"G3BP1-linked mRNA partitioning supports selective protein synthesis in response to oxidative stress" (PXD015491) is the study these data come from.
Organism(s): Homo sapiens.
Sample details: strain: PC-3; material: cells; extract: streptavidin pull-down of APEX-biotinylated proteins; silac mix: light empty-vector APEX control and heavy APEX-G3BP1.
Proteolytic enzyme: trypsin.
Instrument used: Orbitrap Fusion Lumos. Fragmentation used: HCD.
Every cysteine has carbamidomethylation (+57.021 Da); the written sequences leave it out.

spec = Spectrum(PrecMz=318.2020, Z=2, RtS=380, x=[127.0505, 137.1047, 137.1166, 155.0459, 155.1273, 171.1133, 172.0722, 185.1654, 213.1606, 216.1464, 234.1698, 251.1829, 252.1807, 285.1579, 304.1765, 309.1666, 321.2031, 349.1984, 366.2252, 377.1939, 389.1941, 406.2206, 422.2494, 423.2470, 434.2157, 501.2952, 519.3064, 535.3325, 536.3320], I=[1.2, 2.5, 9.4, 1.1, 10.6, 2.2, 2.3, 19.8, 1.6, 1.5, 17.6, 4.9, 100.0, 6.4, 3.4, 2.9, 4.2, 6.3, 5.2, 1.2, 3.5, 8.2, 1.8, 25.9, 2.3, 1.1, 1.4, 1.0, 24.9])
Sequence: VGGLGPK[Label:13C(6)15N(2)] (95%)
Calculated monoisotopic mass: 634.3894 Da | Precursor mass error: +0.1 ppm | Intensity explained: 63% | Bond coverage: 3 of 6 | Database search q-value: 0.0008 | Protein: Gamma-tubulin complex component 6 (TUBGCP6, Q96RT7) | Location: 79-85 | Observed mass: 634.389 Da
Labelled peaks:
137.1166  y1-H2O+
155.1273  y1+
171.1133  GL internal
234.1698  y2-H2O+
252.1807  y2+
285.1579  GGLG internal
519.3064  y6-NH3+
536.3320  y6+